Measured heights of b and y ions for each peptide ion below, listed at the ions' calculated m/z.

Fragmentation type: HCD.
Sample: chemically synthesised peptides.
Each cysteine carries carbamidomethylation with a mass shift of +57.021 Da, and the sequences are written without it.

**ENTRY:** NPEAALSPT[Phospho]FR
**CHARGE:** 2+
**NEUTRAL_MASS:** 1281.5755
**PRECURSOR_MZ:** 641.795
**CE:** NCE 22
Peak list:
175.119 / 6% (y1)
212.103 / 31% (b2)
322.187 / 18% (y2)
341.146 / 28% (b3)
412.183 / 49% (b4)
483.220 / 64% (b5)
536.247 / 6% (y9++)
584.774 / 55% (y10++)
596.304 / 68% (b6)
600.254 / 62% (y4)
683.336 / 44% (b7)
687.286 / 100% (y5)
800.370 / 64% (y6)
871.407 / 67% (y7)
942.444 / 48% (y8)
1071.487 / 9% (y9)
//

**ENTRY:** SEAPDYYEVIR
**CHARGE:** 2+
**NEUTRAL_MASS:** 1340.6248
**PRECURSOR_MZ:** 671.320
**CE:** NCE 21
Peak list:
175.119 / 2% (y1)
217.082 / 38% (b2)
288.119 / 36% (b3)
387.271 / 2% (y3)
516.314 / 3% (y4)
527.764 / 100% (y8++)
563.282 / 72% (y9++)
663.262 / 3% (b6)
679.377 / 7% (y5)
842.441 / 4% (y6)
957.468 / 4% (y7)
1054.520 / 43% (y8)
1125.557 / 12% (y9)
//

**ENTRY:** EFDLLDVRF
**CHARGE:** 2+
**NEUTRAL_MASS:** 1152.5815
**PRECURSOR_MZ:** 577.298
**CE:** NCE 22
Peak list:
166.086 / 4% (y1)
277.118 / 12% (b2)
322.187 / 17% (y2)
381.729 / 4% (y6++)
392.145 / 15% (b3)
421.256 / 28% (y3)
439.243 / 3% (y7++)
494.759 / 3% (b8++)
505.229 / 9% (b4)
512.777 / 2% (y8++)
536.283 / 100% (y4)
618.313 / 5% (b5)
649.367 / 81% (y5)
733.340 / 2% (b6)
762.451 / 16% (y6)
877.478 / 31% (y7)
//

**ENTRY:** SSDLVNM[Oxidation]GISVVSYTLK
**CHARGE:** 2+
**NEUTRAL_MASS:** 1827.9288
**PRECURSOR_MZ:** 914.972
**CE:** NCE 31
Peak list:
147.113 / 10% (y1)
175.071 / 3% (b2)
260.197 / 10% (y2)
290.098 / 100% (b3)
361.245 / 24% (y3)
403.182 / 64% (b4)
502.251 / 17% (b5)
524.308 / 16% (y4)
607.328 / 2% (y11++)
611.340 / 51% (y5)
616.294 / 5% (b6)
664.350 / 5% (y12++)
710.408 / 36% (y6)
763.329 / 9% (b7)
809.477 / 12% (y7)
820.351 / 2% (b8)
896.509 / 71% (y8)
933.435 / 5% (b9)
1009.593 / 12% (y9)
1066.614 / 58% (y10)
1213.650 / 20% (y11)
1327.693 / 57% (y12)
1426.761 / 12% (y13)
//

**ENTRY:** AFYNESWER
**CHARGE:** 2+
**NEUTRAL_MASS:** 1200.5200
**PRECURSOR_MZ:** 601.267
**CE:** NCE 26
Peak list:
175.119 / 11% (y1)
219.113 / 41% (b2)
304.162 / 9% (y2)
382.176 / 7% (b3)
490.241 / 12% (y3)
492.215 / 24% (y7++)
496.219 / 2% (b4)
565.749 / 8% (y8++)
577.273 / 36% (y4)
625.262 / 5% (b5)
706.315 / 32% (y5)
820.358 / 74% (y6)
983.422 / 100% (y7)
1130.490 / 2% (y8)
//

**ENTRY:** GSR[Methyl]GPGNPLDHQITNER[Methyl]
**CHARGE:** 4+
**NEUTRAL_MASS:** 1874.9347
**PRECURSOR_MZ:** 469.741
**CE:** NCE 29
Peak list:
189.135 / 6% (y1)
235.130 / 2% (b5++)
315.178 / 3% (b3)
318.177 / 2% (y2)
320.662 / 4% (b7++)
369.188 / 4% (b8++)
372.199 / 7% (b4)
412.883 / 25% (y10+++)
432.220 / 9% (y3)
456.238 / 14% (y7++)
513.752 / 20% (y8++)
526.273 / 32% (b6)
533.268 / 30% (y4)
551.773 / 2% (b11++)
570.294 / 22% (y9++)
615.802 / 2% (b12++)
618.820 / 100% (y10++)
640.316 / 33% (b7)
646.352 / 21% (y5)
675.842 / 2% (y11++)
704.352 / 4% (y12++)
774.410 / 15% (y6)
911.469 / 5% (y7)
1026.496 / 6% (y8)
//